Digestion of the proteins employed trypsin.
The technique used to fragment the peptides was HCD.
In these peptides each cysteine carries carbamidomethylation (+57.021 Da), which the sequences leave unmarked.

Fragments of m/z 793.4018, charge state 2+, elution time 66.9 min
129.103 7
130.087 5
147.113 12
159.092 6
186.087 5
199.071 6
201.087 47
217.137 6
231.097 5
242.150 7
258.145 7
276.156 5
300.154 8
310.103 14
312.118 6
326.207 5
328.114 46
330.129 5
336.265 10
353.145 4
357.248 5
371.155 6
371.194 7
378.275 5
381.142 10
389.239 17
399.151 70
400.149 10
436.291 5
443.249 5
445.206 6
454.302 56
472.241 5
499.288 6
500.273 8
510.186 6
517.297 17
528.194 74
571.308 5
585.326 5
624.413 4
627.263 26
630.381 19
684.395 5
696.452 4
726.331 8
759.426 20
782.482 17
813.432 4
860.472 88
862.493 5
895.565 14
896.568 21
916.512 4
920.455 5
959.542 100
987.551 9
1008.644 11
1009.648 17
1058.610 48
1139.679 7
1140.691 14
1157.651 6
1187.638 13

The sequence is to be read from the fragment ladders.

With m/z 793.4018 and charge 2+, the precursor has a neutral mass of 1584.789 Da.

y series | from C-terminus | start H2O + H+ (19.018):
y1 147.113: +128.095 = K
y2 276.156: +129.043 = E
y3 389.239: +113.083 = L/I
y4 517.297: +128.058 = Q
y5 630.381: +113.084 = L/I
y6 759.426: +129.045 = E
y7 860.472: +101.046 = T
y8 959.542: +99.070 = V
y9 1058.610: +99.068 = V
Beyond the last y ion, up to the whole peptide (MH+): 527.19 = an unresolved gap

In the b series, reading runs from the N-terminus and begins at a proton (1.007):
b? 199.071: +198.064 = an unresolved gap
b? 328.114: +129.043 = E
b? 399.151: +71.037 = A
b? 528.194: +129.043 = E
b? 627.263: +99.069 = V
b? 726.331: +99.068 = V

Reading, N- to C-terminus: [gap 198.064]EAEVVTELQLEK (unresolved stretches are given as masses). L = Leu or Ile.

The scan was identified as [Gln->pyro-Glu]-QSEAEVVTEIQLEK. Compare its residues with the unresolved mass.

198.064 = [Gln->pyro-Glu]-QS (calculated 198.064)
The whole peptide comes to 1584.788 Da, against 1584.789 measured.

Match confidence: near certain
Annotated peaks:
147.113: y1
276.156: y2
389.239: y3
517.297: y4
630.381: y5
759.426: y6
860.472: y7
959.542: y8
1058.610: y9
199.071: b2
328.114: b3
399.151: b4
528.194: b5
627.263: b6
726.331: b7
129.103: y1-H2O
130.087: y1-NH3
258.145: y2-H2O
499.288: y4-H2O
500.273: y4-NH3
585.326: y10-H2O 2+
310.103: b3-H2O
381.142: b4-H2O
510.186: b5-H2O
371.155: a4
201.087: int EA
231.097: int TE
242.150: int IQ
300.154: int AEV
312.118: int EAE-H2O
330.129: int EAE
371.194: int EIQ
443.249: int VTEI
472.241: int TEIQ
Probably mixed in: ASTNAMLISAGLPPLK/2 at m/z 792.45, with y3 357.248, b5 445.206, y4 454.302, y8 782.482, y9 895.565, y10 1008.644, y11 1139.679